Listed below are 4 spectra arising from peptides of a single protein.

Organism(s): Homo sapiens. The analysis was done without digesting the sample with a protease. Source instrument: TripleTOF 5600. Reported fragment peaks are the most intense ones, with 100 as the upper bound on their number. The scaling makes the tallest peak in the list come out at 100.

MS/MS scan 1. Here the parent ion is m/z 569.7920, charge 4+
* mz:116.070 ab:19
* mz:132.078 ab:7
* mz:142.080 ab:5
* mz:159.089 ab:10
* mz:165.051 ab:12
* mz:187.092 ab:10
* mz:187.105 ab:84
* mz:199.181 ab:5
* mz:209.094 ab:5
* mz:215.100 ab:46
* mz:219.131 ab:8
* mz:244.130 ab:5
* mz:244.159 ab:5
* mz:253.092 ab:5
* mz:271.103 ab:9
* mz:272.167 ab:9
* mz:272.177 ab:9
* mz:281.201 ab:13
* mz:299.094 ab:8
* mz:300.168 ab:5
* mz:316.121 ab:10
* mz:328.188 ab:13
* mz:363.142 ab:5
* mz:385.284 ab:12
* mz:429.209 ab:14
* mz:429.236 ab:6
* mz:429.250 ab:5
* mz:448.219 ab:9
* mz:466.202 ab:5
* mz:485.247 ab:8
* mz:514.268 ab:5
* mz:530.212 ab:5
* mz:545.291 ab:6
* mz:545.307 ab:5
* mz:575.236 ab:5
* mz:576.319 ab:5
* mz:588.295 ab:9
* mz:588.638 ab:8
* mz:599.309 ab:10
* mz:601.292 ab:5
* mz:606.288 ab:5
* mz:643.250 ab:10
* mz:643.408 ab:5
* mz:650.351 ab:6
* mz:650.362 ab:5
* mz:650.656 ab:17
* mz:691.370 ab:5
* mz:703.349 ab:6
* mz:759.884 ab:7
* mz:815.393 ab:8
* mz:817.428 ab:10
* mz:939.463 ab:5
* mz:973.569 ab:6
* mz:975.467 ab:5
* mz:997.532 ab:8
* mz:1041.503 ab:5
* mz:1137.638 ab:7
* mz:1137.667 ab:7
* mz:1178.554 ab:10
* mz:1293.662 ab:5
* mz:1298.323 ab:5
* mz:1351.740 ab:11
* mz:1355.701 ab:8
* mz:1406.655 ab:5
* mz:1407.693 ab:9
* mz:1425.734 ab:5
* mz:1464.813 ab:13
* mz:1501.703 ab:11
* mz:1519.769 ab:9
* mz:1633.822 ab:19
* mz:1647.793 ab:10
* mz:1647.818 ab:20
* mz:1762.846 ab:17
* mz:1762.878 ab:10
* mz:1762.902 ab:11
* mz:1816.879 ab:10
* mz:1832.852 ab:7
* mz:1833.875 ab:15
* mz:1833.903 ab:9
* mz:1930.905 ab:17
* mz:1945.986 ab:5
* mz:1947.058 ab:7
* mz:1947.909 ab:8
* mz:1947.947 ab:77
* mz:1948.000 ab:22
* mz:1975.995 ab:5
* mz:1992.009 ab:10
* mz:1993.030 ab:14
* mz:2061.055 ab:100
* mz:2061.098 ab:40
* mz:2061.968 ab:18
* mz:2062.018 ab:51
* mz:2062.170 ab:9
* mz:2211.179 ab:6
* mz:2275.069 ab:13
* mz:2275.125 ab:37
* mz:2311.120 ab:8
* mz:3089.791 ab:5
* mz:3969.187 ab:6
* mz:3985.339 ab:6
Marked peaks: y1 +P at 116.070, y2 +K at 244.159, y6 at 691.370, y11 at 1293.662, y12 +N at 1407.693, y14 +LL at 1633.822, y14++ at 817.428, y14+++ at 545.291, y15 +E at 1762.878, y15+++ at 588.295, y16+++ +W at 650.351, y17 +I at 2062.018, b2 +DV at 215.100, b3 +I at 328.188, b4 +W at 514.268, y8-H2O at 939.463, y16-H2O at 1930.905, a2 at 187.105, IWE internal at 429.209, GKDK internal at 429.250, FGKD internal at 448.219, HAQE internal at 466.202, immonium W at 159.089, y15+++ isotope at 588.638
Sequence: DVIWELLNHAQEHFGKDKP, high

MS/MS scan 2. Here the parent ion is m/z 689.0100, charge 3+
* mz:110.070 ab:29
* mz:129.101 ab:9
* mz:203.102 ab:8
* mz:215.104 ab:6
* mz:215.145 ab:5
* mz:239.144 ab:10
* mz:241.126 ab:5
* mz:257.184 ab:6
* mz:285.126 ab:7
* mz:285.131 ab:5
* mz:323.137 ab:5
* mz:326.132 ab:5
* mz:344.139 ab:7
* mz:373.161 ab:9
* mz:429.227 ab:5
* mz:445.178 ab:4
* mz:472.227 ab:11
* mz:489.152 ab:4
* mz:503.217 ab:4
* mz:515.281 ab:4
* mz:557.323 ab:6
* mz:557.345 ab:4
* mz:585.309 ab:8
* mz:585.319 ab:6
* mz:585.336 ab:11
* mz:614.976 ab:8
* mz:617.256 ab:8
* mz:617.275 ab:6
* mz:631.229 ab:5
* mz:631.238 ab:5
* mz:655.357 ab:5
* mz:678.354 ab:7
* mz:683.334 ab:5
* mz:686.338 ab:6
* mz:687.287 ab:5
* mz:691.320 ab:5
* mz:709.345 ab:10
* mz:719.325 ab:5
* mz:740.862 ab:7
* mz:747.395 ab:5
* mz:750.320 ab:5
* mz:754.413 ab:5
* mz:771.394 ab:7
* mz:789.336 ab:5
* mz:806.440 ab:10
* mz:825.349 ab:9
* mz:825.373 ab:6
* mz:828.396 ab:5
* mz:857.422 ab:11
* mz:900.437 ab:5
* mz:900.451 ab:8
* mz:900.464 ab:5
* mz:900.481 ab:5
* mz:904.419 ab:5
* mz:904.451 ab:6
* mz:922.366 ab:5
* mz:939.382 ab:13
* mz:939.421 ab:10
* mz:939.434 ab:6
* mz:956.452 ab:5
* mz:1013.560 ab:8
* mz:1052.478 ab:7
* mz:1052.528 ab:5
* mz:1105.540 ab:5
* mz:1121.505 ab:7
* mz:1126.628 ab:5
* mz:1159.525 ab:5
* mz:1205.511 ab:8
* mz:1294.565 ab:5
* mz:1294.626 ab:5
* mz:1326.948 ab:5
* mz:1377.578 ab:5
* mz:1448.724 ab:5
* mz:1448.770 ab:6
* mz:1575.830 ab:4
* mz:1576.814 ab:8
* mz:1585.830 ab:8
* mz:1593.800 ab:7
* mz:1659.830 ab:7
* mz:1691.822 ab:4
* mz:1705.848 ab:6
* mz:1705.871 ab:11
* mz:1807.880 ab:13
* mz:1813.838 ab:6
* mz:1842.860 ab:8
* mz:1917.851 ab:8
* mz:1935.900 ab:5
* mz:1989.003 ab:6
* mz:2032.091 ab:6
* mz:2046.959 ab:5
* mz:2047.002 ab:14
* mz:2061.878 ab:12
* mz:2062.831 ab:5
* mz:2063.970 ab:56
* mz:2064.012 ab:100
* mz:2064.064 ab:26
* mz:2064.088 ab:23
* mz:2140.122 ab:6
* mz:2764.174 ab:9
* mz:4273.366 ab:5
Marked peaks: y5 at 617.275, y7 +HA at 825.373, y8 +N at 939.421, y9 +L at 1052.478, y11 +EL at 1294.626, y12++ +W at 740.862, y13 +I at 1593.800, y15 +DV at 1807.880, y15++ at 904.451, b3 +KED at 373.161, b4 +V at 472.227, b5 +I at 585.319, b6 +W at 771.394, b7 +E at 900.451, b8 +L at 1013.560, b9 +L at 1126.628, b12 +NHA at 1448.770, b13 +Q at 1576.814, b14 +E at 1705.848, b15 +H at 1842.860, y8-NH3 at 922.366, y13-H2O at 1575.830, b2-NH3 at 241.126, parent-NH3+++ at 683.334, immonium H at 110.070
Sequence: KEDVIWELLNHAQEHFG, high

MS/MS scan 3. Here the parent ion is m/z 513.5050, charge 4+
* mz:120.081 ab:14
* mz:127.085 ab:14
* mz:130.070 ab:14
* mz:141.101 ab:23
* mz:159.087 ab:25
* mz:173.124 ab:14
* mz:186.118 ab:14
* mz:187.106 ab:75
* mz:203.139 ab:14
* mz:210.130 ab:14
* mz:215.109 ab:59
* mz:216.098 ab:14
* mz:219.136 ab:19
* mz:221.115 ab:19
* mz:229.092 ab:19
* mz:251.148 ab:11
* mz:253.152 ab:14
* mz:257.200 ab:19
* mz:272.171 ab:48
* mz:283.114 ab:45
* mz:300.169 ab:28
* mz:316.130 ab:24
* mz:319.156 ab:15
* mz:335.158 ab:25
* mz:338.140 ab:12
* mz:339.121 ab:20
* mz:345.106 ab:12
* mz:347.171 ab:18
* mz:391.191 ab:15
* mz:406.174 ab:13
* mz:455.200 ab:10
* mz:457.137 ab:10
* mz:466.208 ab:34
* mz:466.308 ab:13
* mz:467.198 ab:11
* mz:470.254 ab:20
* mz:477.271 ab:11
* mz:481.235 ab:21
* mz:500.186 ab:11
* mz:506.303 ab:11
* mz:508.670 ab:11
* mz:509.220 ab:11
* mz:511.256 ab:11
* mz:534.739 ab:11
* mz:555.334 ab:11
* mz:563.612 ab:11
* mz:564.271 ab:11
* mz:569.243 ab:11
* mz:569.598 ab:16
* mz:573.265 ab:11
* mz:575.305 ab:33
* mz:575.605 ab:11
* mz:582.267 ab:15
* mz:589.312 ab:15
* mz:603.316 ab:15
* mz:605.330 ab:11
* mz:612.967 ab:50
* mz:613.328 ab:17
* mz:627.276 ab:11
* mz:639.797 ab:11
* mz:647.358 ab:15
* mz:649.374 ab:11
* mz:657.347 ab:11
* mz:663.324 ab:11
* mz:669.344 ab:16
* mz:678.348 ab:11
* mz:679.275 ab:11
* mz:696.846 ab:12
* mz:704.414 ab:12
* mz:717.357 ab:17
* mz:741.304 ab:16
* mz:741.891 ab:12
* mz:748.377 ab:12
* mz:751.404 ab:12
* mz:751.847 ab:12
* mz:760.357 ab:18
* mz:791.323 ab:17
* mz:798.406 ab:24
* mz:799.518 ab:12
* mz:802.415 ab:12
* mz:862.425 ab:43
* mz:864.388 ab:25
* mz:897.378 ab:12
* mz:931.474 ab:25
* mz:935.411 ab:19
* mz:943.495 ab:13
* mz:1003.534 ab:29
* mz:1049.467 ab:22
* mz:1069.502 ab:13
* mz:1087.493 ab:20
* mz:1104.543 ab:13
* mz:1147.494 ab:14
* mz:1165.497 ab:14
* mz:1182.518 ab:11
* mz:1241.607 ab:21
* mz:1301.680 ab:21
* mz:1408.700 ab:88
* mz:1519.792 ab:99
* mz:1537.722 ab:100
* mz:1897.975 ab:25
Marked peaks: y3 +GKD at 319.156, y8++ at 466.208, y9++ +H at 534.739, y10 +N at 1182.518, y12 +LL at 1408.700, y12+++ at 470.254, y13 +E at 1537.722, y14++ +W at 862.425, y15+++ +I at 612.967, b2 +DV at 215.109, y10-NH3 at 1165.497, y11-NH3++ at 639.797, y13-H2O++ at 760.357, b11-H2O at 1301.680, a2 at 187.106, immonium F at 120.081
Sequence: DVIWELLNHAQEHFGKD, high

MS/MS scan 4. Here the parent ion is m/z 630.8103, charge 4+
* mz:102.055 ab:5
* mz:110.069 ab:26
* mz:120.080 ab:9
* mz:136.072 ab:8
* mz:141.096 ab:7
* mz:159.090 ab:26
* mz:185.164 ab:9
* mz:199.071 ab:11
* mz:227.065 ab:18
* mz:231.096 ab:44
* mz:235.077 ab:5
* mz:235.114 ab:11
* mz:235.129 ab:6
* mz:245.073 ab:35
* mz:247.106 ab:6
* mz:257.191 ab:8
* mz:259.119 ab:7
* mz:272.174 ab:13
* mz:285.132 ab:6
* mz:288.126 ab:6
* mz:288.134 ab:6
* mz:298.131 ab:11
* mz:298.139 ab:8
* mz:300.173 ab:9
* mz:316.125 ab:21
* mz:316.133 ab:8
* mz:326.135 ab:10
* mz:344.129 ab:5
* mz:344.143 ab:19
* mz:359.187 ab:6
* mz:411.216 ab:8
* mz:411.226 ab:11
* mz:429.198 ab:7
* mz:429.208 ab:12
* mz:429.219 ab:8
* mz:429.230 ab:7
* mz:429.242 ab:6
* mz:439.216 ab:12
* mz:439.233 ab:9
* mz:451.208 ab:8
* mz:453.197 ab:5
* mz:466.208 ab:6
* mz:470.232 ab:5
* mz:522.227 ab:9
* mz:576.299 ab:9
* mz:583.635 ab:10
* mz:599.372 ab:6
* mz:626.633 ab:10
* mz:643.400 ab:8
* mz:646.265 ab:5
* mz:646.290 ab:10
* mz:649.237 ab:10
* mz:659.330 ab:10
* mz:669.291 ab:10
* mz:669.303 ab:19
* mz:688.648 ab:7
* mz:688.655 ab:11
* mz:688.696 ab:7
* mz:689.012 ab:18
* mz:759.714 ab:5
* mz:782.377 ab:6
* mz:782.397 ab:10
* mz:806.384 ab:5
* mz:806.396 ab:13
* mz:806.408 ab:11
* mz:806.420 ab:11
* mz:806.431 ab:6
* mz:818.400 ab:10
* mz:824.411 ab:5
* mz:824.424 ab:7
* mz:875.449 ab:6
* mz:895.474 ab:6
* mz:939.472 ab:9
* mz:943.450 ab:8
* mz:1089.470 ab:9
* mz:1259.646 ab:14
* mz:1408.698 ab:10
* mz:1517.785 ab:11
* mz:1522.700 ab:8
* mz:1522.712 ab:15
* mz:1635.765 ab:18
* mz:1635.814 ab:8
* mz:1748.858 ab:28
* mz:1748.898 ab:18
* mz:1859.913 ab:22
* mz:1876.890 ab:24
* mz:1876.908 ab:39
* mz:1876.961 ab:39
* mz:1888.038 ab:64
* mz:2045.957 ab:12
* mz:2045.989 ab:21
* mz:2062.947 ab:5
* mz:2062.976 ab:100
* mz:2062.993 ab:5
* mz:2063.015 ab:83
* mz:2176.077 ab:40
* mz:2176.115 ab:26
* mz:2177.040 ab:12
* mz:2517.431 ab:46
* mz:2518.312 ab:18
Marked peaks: y2 +PD at 231.096, y3 +K at 359.187, y6 +GKD at 659.330, y7 +F at 806.408, y8 +H at 943.450, y12 at 1408.698, y12+++ at 470.232, y13 +N at 1522.700, y14 +L at 1635.765, y14++ at 818.400, y15 +L at 1748.858, y15+++ at 583.635, y16++ +E at 939.472, y16+++ at 626.633, y17+++ +W at 688.655, y18 +I at 2177.040, b2 +ED at 245.073, b3 +V at 344.143, y16-H2O at 1859.913, y17-H2O at 2045.989, b2-H2O at 227.065, b3-H2O at 326.135, b4-H2O at 439.216, a1 at 102.055, IWE internal at 429.208, GKDK internal at 429.242, NHAQ internal at 451.208, HAQE internal at 466.208, immonium H at 110.069, immonium F at 120.080, immonium W at 159.090
Sequence: EDVIWELLNHAQEHFGKDKPD, high
Probable co-eluting peptide: ESWMHHWLLFEMSR, 3+, precursor 630.29. Ions: y4 at 522.227, y5 at 669.303, y6 at 782.377, y7 at 895.474

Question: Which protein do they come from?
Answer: Serotransferrin (TF, Q29443, Bos taurus).

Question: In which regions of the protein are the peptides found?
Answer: KEDVIWELLNHAQEHFG (282-298), EDVIWELLNHAQEHFGKDKPD (283-303), DVIWELLNHAQEHFGKD (284-300), DVIWELLNHAQEHFGKDKP (284-302).

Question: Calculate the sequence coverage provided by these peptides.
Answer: In residues: 22 of 704, or 3%.